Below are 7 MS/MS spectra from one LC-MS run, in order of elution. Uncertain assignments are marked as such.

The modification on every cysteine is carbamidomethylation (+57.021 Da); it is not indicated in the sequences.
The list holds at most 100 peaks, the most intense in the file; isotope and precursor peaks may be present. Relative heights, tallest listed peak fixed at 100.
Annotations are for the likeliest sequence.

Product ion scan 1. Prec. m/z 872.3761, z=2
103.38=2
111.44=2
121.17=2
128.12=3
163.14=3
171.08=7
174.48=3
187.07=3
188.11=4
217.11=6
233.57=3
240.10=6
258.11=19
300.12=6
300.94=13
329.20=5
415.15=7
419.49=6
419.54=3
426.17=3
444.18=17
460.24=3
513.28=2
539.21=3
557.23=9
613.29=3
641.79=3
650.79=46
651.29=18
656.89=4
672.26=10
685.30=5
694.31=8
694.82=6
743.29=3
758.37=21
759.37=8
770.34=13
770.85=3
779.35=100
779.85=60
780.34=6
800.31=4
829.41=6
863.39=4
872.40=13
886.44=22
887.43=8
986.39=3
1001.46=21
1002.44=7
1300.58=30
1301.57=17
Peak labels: none
Proposed peptide: unknown

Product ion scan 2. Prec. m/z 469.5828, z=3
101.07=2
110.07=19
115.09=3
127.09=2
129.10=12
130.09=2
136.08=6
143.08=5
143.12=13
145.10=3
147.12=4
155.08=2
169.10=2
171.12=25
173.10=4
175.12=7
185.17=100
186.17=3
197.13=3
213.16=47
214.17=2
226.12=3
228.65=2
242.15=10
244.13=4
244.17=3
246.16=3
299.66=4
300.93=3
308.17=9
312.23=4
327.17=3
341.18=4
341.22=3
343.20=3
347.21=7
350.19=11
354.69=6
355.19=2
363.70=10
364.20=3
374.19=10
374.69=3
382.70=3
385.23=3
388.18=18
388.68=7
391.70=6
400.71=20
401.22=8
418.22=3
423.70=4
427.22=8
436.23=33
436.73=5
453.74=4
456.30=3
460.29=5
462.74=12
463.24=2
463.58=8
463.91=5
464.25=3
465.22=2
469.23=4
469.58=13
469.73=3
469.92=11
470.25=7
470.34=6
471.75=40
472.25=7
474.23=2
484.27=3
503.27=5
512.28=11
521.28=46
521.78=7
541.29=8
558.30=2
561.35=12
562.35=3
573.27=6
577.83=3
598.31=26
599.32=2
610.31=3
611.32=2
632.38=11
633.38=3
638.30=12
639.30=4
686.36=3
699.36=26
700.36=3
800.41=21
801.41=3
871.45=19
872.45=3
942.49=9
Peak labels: none
Proposed peptide: unknown

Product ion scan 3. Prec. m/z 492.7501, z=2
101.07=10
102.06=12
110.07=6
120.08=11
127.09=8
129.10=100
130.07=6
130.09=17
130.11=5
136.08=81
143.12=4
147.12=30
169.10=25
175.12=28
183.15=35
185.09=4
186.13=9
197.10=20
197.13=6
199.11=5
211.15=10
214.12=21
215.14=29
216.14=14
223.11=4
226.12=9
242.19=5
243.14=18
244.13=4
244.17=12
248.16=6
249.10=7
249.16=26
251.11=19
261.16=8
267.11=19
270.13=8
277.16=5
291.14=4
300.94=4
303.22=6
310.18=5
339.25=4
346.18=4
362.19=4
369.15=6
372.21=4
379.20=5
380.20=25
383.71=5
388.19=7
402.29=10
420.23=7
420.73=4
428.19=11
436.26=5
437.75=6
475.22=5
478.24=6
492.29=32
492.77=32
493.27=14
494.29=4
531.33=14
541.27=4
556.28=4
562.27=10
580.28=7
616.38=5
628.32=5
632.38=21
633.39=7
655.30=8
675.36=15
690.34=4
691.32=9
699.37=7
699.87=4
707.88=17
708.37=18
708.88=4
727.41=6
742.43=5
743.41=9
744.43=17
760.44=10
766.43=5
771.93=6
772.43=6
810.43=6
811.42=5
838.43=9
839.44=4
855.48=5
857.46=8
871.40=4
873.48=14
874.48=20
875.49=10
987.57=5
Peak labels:
m/z 129.10: y1-H2O
m/z 136.08: Y immonium
m/z 147.12: y1
m/z 249.16: a2
m/z 130.09: y1-NH3
m/z 120.08: F immonium
m/z 101.07: Q immonium
m/z 562.27: y5-H2O
m/z 691.32: y6-NH3
m/z 261.16: y2
m/z 580.28: y5
m/z 388.19: b3-NH3
m/z 130.11: y1-H2O M+1
m/z 277.16: b2
m/z 690.34: y6-H2O
m/z 244.13: y2-NH3
m/z 871.40: y7
Proposed peptide: LYQGDFNK (75%)
Probably mixed in: VNPIKPSNELNQTEVKR, 4+, precursor 492.28. Ions: y1 175.12, b2 214.12, y2 303.22, y3 402.29, y4 531.33, y5 632.38, y6 760.44, y7 874.48, y8 987.57

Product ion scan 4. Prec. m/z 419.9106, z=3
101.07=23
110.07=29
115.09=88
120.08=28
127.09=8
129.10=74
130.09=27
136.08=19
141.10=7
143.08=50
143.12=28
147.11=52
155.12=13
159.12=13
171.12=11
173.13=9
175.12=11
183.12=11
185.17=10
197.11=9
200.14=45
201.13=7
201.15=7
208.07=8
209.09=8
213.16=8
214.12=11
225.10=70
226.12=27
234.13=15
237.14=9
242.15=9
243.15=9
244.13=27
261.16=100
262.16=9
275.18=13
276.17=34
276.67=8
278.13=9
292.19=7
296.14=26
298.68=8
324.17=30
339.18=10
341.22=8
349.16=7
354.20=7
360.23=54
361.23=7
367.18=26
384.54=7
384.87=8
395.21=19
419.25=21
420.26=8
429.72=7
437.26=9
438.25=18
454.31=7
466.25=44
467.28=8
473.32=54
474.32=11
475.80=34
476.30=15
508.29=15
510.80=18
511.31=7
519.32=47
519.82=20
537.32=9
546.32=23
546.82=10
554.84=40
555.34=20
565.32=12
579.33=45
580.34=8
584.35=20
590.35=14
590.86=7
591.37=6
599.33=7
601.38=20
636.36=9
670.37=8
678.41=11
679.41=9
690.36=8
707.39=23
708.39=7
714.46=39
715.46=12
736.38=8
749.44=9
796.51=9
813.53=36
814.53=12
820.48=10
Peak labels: none
Proposed peptide: unknown

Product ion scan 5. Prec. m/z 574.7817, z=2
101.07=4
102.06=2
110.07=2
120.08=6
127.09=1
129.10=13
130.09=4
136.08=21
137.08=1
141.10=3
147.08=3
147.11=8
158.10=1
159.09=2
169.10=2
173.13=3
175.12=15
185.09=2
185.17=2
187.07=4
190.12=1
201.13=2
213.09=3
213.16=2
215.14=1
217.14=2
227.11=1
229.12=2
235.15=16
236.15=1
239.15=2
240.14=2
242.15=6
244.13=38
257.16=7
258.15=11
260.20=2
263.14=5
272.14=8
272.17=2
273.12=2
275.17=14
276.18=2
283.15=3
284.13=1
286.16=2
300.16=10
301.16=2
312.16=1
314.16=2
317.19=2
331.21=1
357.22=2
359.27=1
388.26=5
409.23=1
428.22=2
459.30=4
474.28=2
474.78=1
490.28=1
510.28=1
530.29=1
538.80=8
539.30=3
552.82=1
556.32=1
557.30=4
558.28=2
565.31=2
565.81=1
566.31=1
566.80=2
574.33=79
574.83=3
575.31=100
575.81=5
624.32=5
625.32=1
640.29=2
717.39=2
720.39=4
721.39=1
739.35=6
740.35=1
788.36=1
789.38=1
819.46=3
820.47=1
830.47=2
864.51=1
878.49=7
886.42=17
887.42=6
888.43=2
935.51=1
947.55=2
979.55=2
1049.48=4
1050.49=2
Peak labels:
m/z 136.08: Y immonium
m/z 886.42: y7
m/z 235.15: a2
m/z 175.12: y1
m/z 739.35: y6
m/z 887.42: y7 M+1
m/z 120.08: F immonium
m/z 624.32: y5
m/z 263.14: b2
m/z 1049.48: y8
m/z 1050.49: y8 M+1
m/z 740.35: y6 M+1
m/z 236.15: a2 M+1
m/z 158.10: y1-NH3
m/z 409.23: y3
m/z 137.08: Y immonium M+1
m/z 510.28: y4
m/z 625.32: y5 M+1
Proposed peptide: VYFDNTAYR (98%)

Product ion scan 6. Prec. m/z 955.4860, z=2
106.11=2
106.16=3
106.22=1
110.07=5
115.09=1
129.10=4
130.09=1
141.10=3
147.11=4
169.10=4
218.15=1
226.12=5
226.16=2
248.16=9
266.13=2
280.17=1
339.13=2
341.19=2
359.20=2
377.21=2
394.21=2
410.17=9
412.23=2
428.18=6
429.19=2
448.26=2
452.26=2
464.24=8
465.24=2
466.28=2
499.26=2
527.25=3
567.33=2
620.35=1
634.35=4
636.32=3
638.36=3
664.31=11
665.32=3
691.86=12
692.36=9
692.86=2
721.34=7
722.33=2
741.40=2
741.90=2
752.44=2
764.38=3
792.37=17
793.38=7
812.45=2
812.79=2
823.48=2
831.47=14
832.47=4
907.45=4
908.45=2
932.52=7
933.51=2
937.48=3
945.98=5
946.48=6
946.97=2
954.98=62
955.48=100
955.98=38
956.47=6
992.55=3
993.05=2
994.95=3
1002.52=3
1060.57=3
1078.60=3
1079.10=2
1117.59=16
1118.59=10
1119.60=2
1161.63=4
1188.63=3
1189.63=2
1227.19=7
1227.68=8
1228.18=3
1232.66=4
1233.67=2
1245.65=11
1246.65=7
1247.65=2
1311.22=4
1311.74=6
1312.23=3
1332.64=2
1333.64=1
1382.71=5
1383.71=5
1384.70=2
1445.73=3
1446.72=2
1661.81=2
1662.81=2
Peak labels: none
Proposed peptide: no reliable match

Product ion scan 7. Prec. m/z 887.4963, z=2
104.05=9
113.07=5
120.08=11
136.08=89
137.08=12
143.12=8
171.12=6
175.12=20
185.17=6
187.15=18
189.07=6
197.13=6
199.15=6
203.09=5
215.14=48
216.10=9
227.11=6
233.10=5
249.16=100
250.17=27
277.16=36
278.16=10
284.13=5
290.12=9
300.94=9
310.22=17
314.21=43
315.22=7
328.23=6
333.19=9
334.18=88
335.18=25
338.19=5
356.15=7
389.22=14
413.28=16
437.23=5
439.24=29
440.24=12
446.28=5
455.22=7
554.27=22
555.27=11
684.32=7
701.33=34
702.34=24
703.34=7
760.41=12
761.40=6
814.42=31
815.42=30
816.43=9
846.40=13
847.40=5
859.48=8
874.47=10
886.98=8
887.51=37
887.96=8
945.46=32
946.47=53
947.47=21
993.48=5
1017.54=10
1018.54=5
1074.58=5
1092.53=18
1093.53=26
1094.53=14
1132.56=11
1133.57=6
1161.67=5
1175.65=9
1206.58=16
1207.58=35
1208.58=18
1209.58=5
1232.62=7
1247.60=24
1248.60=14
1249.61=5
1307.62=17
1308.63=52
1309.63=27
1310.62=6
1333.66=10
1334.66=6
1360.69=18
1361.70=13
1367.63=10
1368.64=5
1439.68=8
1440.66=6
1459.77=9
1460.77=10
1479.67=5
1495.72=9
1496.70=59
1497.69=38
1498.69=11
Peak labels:
m/z 215.14: b2
m/z 314.21: b3
m/z 1247.60: y12
m/z 175.12: y1
m/z 1360.69: y13
m/z 187.15: a2
m/z 413.28: b4
m/z 1248.60: y12 M+1
m/z 1361.70: y13 M+1
m/z 760.41: y7
m/z 1132.56: y11
m/z 1460.77: y14 M+1
m/z 1017.54: y10
m/z 1459.77: y14
m/z 333.19: y3
m/z 859.48: y8
m/z 886.98: prec 2+
m/z 315.22: b3 M+1
m/z 197.13: b2-H2O
m/z 1133.57: y11 M+1
m/z 446.28: y4
m/z 1249.61: y12 M+2
Proposed peptide: TLVVIDDASVNAEISAR with an M+1 precursor (90%)

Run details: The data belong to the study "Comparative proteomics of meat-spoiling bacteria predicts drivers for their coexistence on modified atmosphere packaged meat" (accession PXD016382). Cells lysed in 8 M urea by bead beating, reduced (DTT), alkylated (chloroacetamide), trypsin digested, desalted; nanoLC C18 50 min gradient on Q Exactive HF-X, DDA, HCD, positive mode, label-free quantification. Digestion: trypsin. Fragment spectra were generated by HCD and measured on Q Exactive HF-X.